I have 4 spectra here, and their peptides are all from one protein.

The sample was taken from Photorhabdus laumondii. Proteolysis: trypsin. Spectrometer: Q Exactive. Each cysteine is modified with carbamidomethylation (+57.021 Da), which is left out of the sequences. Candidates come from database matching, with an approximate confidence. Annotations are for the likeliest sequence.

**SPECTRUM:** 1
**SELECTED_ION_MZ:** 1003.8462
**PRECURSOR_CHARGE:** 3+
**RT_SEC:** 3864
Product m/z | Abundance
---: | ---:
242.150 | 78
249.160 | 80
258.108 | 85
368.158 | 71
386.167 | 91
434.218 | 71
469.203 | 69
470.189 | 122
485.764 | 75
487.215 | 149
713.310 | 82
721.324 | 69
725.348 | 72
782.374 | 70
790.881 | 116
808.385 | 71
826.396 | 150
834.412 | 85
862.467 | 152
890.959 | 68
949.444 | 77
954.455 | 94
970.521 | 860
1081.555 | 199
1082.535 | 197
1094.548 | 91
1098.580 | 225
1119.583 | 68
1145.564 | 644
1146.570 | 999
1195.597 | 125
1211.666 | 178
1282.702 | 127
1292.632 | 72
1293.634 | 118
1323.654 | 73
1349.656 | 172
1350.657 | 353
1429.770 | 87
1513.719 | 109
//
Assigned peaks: 242.150 -> int IQ, 258.108 -> int QE, 368.158 -> b4-H2O, 386.167 -> b4, 469.203 -> b5-H2O, 470.189 -> b5-NH3, 485.764 -> y9 2+, 487.215 -> b5, 713.310 -> b7, 808.385 -> b8-H2O, 826.396 -> b8, 954.455 -> b9, 970.521 -> y9, 1081.555 -> y10-NH3, 1098.580 -> y10, 1195.597 -> b11, 1211.666 -> y11, 1282.702 -> y12, 1323.654 -> b12, 1429.770 -> y13
What it could be:
1. QAADTPEIQQLQQEFAIQPENAELAVK | 0.99

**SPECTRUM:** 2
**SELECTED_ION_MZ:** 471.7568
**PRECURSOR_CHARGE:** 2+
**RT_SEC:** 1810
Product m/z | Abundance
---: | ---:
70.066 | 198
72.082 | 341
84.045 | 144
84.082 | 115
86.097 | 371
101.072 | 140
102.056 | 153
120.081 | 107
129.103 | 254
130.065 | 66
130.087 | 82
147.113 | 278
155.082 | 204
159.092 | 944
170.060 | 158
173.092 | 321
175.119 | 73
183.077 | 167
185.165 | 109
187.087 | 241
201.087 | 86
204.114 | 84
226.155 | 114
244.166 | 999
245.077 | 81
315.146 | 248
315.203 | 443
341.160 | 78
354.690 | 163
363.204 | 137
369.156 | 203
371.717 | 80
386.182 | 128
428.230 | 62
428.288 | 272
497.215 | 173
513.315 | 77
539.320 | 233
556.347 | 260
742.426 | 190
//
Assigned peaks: 70.066 -> immonium P, 84.045 -> immonium E-H2O, 84.082 -> immonium K-NH3, 86.097 -> immonium L/I, 101.072 -> immonium Q, 102.056 -> a1, 129.103 -> y1-H2O, 130.087 -> y1-NH3, 147.113 -> y1, 159.092 -> immonium W, 173.092 -> a2, 183.077 -> b2-H2O, 201.087 -> b2, 226.155 -> y2-H2O, 244.166 -> y2, 315.146 -> int WQ, 315.203 -> y3, 363.204 -> y6-NH3 2+, 369.156 -> b3-H2O, 371.717 -> y6 2+, 386.182 -> int AWQ, 428.230 -> int WQL, 428.288 -> y4, 497.215 -> b4-H2O, 539.320 -> y5-NH3, 556.347 -> y5, 742.426 -> y6
What it could be:
1. EAWQLAPK | 0.99

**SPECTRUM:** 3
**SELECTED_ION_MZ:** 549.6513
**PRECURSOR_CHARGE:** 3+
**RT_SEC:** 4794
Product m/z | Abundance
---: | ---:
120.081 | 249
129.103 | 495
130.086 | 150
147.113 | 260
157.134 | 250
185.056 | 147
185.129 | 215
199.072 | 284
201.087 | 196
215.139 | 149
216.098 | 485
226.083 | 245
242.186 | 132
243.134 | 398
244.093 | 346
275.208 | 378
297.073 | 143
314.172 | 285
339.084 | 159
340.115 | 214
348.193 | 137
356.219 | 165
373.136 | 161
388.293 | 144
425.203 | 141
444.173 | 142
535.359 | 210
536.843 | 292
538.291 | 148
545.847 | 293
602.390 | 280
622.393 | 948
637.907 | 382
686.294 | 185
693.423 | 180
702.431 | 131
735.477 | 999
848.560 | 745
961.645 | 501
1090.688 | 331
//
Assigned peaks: 120.081 -> immonium F, 129.103 -> y1-H2O, 130.086 -> y1-NH3, 147.113 -> y1, 157.134 -> int AL-CO, 185.129 -> int AL, 201.087 -> int EA, 215.139 -> int LE-CO, 216.098 -> a2, 226.083 -> b2-H2O, 242.186 -> int LK, 243.134 -> int LE, 244.093 -> b2, 275.208 -> y2, 314.172 -> int EAL, 348.193 -> int LSF, 356.219 -> int LEL, 373.136 -> b3, 388.293 -> y3, 444.173 -> b4, 535.359 -> y4, 536.843 -> y9-H2O 2+, 545.847 -> y9 2+, 602.390 -> y10 2+, 622.393 -> y5, 637.907 -> y11 2+, 686.294 -> b6, 693.423 -> y12-H2O 2+, 702.431 -> y12 2+, 735.477 -> y6, 848.560 -> y7, 961.645 -> y8, 1090.688 -> y9
What it could be:
1. NEEALELLLSFLKK | 0.99

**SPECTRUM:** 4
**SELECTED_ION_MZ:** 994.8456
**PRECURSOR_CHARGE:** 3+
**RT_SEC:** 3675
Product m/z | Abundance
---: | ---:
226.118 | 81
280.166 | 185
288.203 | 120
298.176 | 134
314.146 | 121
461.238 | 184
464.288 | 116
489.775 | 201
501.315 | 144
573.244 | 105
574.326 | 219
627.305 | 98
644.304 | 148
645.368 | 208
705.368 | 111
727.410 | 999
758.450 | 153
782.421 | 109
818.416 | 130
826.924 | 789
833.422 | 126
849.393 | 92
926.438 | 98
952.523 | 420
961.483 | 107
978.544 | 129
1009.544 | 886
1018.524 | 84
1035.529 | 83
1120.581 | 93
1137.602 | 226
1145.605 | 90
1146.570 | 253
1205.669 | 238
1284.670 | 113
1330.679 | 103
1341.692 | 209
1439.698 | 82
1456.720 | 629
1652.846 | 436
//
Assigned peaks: 226.118 -> int QP, 280.166 -> int PTV-H2O, 288.203 -> y2, 298.176 -> int PTV, 314.146 -> int QQG, 461.238 -> int PTVY, 464.288 -> b5-H2O, 501.315 -> y4, 574.326 -> int PTVYI, 644.304 -> int PVDGFQ, 705.368 -> int PTVYIM, 727.410 -> y6, 758.450 -> b7, 818.416 -> y15-NH3 2+, 826.924 -> y15 2+, 952.523 -> y8, 1009.544 -> y9, 1120.581 -> y10-NH3, 1137.602 -> y10, 1145.605 -> b10, 1284.670 -> y11, 1330.679 -> b12, 1341.692 -> y12, 1439.698 -> y13-NH3, 1456.720 -> y13, 1652.846 -> y15
What it could be:
1. AIPTVYIMQQGQPVDGFQGPQPENVIR | 0.99

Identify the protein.
Tetratricopeptide repeat protein (GPY51_11315, A0A6L9JMS0).

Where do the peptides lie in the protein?
AIPTVYIMQQGQPVDGFQGPQPENVIR (78-104), EAWQLAPK (140-147), QAADTPEIQQLQQEFAIQPENAELAVK (196-222), NEEALELLLSFLKK (233-246).

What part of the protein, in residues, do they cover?
76 out of 285 residues (27%).